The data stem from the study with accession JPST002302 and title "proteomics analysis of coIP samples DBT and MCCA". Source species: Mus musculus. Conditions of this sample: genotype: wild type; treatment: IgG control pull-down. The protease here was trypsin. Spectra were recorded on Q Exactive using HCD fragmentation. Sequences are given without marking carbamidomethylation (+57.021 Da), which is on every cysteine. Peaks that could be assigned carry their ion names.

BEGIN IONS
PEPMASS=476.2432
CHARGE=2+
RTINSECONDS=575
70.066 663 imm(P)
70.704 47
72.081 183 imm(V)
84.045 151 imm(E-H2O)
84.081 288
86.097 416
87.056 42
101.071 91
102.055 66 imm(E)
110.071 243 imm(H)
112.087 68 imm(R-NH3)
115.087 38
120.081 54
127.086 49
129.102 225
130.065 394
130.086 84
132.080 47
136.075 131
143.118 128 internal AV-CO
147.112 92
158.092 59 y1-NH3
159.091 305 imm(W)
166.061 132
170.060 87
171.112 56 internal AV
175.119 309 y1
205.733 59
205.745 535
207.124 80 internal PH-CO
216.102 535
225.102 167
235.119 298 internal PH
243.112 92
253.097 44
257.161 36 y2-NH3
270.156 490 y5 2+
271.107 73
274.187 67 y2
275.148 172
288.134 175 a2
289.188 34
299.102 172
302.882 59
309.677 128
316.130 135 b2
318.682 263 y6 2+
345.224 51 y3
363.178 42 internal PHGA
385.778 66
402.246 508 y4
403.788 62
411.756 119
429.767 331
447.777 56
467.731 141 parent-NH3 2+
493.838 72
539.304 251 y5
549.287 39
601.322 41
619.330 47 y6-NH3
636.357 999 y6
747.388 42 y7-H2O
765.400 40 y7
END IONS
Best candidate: WEPHGAVR
Estimated confidence: near certain, 99%
Formula: C43H62N14O11
Error: -0.4 ppm
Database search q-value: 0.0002
Species: Mus musculus
Measured neutral mass: 950.472 Da